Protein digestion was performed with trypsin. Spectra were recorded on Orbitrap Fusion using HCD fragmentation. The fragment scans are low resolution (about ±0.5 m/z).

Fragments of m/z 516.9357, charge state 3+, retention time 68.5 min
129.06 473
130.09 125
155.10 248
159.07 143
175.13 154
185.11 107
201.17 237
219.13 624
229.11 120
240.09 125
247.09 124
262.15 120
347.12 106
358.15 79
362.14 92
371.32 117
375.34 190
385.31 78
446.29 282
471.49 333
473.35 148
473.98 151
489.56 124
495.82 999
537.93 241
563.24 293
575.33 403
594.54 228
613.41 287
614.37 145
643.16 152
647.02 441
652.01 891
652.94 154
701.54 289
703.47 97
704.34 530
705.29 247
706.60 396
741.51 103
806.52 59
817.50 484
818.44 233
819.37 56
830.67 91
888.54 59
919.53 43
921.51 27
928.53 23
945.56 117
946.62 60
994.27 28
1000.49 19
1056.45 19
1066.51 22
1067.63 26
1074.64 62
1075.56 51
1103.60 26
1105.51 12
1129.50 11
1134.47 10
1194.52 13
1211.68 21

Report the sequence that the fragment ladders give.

For the precursor at m/z 516.9357 in charge state 3+, the neutral mass is 1547.785 Da.

The y ladder begins at 19.018 (water plus a proton) and is read from the C-terminus:
y1 175.13: +156.11 = R
y2 262.15: +87.02 = S
y3 375.34: +113.19 = L/I
y4 446.29: +70.95 = A
y5 575.33: +129.04 = E
y6 704.34: +129.01 = E
y7 817.50: +113.16 = L/I
y8 945.56: +128.06 = K/Q
y9 1074.64: +129.08 = E
Remainder from the last y ion to MH+: 474.15 = a gap that this step does not resolve

b ions, from the N-terminus, starting at a proton (1.007):
b2 247.09: +246.08 = a gap, perhaps D + M, or F + V, or M(+15.99) + V
b3 362.14: +115.05 = D
b? 1103.60: +741.46 = a gap that this step does not resolve

Joining the ladders at b 362.14 and y 1074.64: 113.02 = L/I

Partial sequence: (246.08 Da)DLE(K/Q)LEEALSR. L is written for L/I.

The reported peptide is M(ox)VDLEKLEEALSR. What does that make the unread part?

246.08 Da is M(ox)V, whose residues add up to 246.104.
Peptide mass: 1547.787 Da (calculated).

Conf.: confident, 99%
Marked peaks: 175.13 y_1+ | 262.15 y_2+ | 375.34 y_3+ | 446.29 y_4+ | 575.33 y_5+ | 704.34 y_6+ | 817.50 y_7+ | 945.56 y_8+ | 473.35 y_8++ | 1074.64 y_9+ | 537.93 y_9++ | 594.54 y_10++ | 652.01 y_11++ | 701.54 y_12++ | 247.09 b_2+ | 362.14 b_3+ | 1103.60 b_9+ | 928.53 y_8-NH3+ | 229.11 b_2-H2O+ | 219.13 a_2+ | 705.29 y_6+ isotope | 818.44 y_7+ isotope | 946.62 y_8+ isotope | 1075.56 y_9+ isotope